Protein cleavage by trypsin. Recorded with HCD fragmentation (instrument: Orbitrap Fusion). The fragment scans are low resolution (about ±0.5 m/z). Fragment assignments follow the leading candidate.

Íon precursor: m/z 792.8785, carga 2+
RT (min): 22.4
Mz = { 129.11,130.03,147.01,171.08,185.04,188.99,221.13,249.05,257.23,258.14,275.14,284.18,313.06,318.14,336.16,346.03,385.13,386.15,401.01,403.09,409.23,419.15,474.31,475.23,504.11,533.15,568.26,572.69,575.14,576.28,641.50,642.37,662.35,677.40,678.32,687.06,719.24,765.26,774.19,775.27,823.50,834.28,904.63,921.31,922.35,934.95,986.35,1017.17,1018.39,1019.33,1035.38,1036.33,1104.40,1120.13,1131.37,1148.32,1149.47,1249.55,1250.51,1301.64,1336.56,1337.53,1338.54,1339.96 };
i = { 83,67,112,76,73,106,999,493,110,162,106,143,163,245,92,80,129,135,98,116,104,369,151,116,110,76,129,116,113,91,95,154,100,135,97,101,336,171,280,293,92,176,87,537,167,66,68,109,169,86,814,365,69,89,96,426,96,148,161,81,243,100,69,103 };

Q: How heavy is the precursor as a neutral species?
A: (m/z − 1.00728) × 2 = 1583.742 Da.

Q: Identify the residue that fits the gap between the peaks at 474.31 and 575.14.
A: The difference is 100.83, which corresponds to threonine (T), residue mass 101.05.

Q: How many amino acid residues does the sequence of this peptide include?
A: Peptide length = 15 residues.

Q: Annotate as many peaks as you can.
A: y1+ (147.01) | y2+ (275.14) | y3+ (403.09) | y4+ (474.31) | y5+ (575.14) | y6+ (662.35) | y7+ (719.24) | y8+ (834.28) | y9+ (921.31) | y10+ (1035.38) | y11+ (1148.32) | y12+ (1249.55) | y13+ (1336.56) | b2+ (249.05) | b3+ (336.16) | y2-NH3+ (258.14) | y3-H2O+ (385.13) | y3-NH3+ (386.15) | y10-NH3+ (1018.39) | b3-H2O+ (318.14) | b4-H2O+ (419.15) | b5-NH3+ (533.15) | a2+ (221.13) | y9+ M+1 (922.35) | y10-NH3+ M+1 (1019.33) | y10+ M+1 (1036.33) | y11+ M+1 (1149.47) | y13+ M+1 (1337.53)

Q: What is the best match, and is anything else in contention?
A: TFSTLNSDGSTAQQK
Confidence in the match: 0.99
Runners-up: none in contention

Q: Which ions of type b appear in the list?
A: b2 and b3.

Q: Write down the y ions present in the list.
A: y1, y2, y3, y4, y5, y6, y7, y8, y9, y10, y11, y12 and y13.

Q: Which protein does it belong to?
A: Sperm-associated antigen 5 (spag5.L, A0A1L8HD59), residues 114 to 128.

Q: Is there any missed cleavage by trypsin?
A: Missed sites: 0.